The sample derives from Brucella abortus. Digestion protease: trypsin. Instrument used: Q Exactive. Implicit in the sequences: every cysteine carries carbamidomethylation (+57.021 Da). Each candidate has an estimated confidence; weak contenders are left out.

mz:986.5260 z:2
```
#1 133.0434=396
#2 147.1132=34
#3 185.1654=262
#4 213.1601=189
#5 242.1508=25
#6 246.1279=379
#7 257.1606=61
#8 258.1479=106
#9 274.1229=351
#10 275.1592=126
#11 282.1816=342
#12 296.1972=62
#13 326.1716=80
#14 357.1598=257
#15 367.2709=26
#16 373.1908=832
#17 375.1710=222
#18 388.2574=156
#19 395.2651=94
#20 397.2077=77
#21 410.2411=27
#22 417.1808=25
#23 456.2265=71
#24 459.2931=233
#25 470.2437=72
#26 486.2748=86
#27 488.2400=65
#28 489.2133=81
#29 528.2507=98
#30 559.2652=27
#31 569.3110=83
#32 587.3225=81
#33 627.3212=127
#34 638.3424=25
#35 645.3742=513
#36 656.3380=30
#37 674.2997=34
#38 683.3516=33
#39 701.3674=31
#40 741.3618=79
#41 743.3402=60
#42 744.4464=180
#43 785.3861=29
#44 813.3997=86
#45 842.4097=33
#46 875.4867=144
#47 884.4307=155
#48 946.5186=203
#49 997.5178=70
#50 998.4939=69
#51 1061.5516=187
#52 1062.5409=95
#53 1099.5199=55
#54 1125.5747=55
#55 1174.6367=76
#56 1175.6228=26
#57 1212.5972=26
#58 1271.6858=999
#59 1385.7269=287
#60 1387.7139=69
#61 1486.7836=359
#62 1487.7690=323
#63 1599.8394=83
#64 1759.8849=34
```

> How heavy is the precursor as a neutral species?
Taking the proton mass 1.00728 off the m/z and then multiplying by 2 gives 1971.037 Da.

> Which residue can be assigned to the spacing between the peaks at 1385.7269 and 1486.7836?
The spacing of 101.0567 matches threonine (T), whose residue mass is 101.0477.

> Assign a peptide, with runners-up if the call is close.
VICITNPLDAMVWALQK (0.99)

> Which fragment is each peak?
* 1271.6858 = y11
* 373.1908 = b3
* 645.3742 = y5
* 133.0434 = imm C(cam)
* 246.1279 = internal-IC-CO
* 1486.7836 = y13
* 274.1229 = internal-IC
* 1385.7269 = y12
* 185.1654 = a2
* 357.1598 = internal-CIT-H2O
* 459.2931 = y4
* 375.1710 = internal-CIT
* 946.5186 = y8
* 213.1601 = b2
* 1061.5516 = y9
* 744.4464 = y6
* 388.2574 = y3
* 875.4867 = y7
* 627.3212 = internal-PLDAMV
* 258.1479 = y2-NH3
* 528.2507 = internal-PLDAM
* 486.2748 = b4
* 569.3110 = b5-H2O
* 489.2133 = internal-CITN
* 587.3225 = b5
* 326.1716 = internal-PLD
* 397.2077 = internal-PLDA
* 1174.6367 = y10
* 257.1606 = y2-H2O
* 1759.8849 = y15
* 147.1132 = y1
* 683.3516 = b6-H2O
* 701.3674 = b6
* 417.1808 = internal-DAMV
* 242.1508 = internal-LQ